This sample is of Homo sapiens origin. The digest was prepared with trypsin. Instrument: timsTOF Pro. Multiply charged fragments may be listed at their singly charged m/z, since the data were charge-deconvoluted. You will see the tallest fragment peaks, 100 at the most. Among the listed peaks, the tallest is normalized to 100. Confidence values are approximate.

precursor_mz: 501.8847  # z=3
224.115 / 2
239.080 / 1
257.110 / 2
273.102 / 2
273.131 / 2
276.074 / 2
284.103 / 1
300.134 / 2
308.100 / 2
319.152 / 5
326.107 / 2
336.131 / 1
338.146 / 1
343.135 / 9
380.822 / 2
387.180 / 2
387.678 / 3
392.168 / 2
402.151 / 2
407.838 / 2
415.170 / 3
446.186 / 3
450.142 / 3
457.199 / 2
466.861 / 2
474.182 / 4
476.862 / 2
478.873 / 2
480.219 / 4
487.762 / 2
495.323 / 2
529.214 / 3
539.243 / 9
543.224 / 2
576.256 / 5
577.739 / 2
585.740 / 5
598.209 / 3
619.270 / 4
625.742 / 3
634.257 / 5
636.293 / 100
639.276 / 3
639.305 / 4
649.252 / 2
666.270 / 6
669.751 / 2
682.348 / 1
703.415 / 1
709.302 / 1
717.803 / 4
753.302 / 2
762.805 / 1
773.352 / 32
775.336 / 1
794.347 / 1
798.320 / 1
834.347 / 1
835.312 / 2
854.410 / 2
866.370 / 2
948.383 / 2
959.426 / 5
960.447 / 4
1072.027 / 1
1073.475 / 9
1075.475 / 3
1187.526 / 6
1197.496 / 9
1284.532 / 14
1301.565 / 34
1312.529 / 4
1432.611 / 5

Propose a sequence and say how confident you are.
AMNNNWHPGC[+57.0215]FR
Match confidence: very high

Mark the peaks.
- 343.135: internal NNN
- 387.180: y6^2
- 415.170: internal NNW
- 480.219: y7^2
- 529.214: internal NNNW
- 539.243: y4
- 619.270: y5-NH3
- 636.293: y5
- 773.352: y6
- 948.383: b8-NH3
- 959.426: y7
- 1073.475: y8
- 1187.526: y9
- 1284.532: y10-NH3
- 1301.565: y10
- 1432.611: y11

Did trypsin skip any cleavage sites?
The peptide contains none.

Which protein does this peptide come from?
LIM and senescent cell antigen-like-containing domain protein 2 (LIMS2, Q7Z4I7), residues 90 to 101.

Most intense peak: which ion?
m/z 636.293: y5, the last 5 residues (PGCFR), charge 1+.

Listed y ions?
y4, y5, y6, y7, y8, y9, y10 and y11.